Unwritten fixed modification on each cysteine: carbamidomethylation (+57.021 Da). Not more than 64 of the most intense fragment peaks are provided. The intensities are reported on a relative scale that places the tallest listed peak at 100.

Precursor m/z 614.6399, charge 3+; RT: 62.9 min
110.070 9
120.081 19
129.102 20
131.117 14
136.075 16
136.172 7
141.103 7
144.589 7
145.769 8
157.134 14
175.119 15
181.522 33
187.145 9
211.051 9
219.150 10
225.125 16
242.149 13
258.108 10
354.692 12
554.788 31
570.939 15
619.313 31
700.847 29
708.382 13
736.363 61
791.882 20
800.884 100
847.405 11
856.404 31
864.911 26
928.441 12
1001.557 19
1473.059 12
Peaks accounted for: 175.119 = y1 +R, 708.382 = y5, 354.692 = y5++, 554.788 = y9++, 619.313 = y10++ +E, 700.847 = y11++ +Y, 736.363 = y12++ +A, 800.884 = y13++ +E, 864.911 = y14++ +Q, 242.149 = b2 +IQ, 791.882 = y13-H2O++, 856.404 = y14-NH3++, 225.125 = b2-NH3, 258.108 = int QE, 120.081 = imm(F), 136.075 = imm(Y)
Match: IQEAYEALTDTEFRR
Probability correct: 0.99
PTMs: none
Molecular formula: C80H124N22O28
Calculated monoisotopic mass: 1840.8955 Da
Matched intensity: 67%
Bonds covered: 8 of 14
Protein match: DnaJ domain-containing protein (TGME49_203380, S8GNH8)
Observed mass: 1840.898 Da
Order not fixed by the main ion series: A7-D10, T11-R14

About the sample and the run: Sampled organism(s): Toxoplasma gondii ME49. Sample details: strain: ME49; extract: in-gel tryptic digest. Proteolysis: trypsin. Data acquired on Orbitrap Eclipse.